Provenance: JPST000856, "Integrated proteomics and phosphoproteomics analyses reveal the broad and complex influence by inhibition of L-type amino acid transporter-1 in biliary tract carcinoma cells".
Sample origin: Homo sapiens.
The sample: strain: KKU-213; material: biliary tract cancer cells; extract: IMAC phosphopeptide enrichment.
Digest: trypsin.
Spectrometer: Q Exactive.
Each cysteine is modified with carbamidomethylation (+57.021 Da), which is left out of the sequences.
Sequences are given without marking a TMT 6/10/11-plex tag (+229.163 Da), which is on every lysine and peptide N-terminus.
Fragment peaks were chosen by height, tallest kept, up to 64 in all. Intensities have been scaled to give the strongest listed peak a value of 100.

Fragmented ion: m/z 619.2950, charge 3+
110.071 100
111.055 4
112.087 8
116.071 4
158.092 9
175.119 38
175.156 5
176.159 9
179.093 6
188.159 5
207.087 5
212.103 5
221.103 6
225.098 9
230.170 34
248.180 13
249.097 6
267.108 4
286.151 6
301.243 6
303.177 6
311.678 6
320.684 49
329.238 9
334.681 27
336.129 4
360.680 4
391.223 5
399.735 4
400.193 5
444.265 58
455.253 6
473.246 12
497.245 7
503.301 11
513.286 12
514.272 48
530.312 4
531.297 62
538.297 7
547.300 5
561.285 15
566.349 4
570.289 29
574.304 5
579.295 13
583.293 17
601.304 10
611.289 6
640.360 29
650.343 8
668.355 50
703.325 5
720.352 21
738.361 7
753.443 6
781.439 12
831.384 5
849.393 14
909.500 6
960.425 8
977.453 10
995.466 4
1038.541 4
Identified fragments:
175.119 y1+ +R
303.177 y2+ +Q
514.272 y4+ +PN
329.238 b1+ +V
444.265 b2+ +D
531.297 b3+ +S
668.355 b4+ +H
334.681 b4++
781.439 b5+ +L
391.223 b5++
909.500 b6+ +Q
455.253 b6++
1038.541 b7+ +E
158.092 y1-NH3+
286.151 y2-NH3+
400.193 y3-NH3+
497.245 y4-NH3+
583.293 y5-H3PO4+
720.352 y6-H3PO4+
360.680 y6-H3PO4++
849.393 y7-H3PO4+
977.453 y8-H3PO4+
513.286 b3-H2O+
650.343 b4-H2O+
579.295 b8-H2O++
301.243 a1+
503.301 a3+
640.360 a4+
753.443 a5+
207.087 int(SH-H2O)
212.103 int(PN)
225.098 int(SH)
249.097 int(EH-H2O)
267.108 int(EH)
110.071 imm. H
112.087 imm. R-NH3
230.170 intact tag
Possible peptides:
  VDSHLQEHS[+79.9663]PNQR - 0.99
Elemental formula: C71[13C]4H120N24[15N]O28P; Precursor mass error: +3.0 ppm; Bonds covered: 10 of 12; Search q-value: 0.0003; Species: Homo sapiens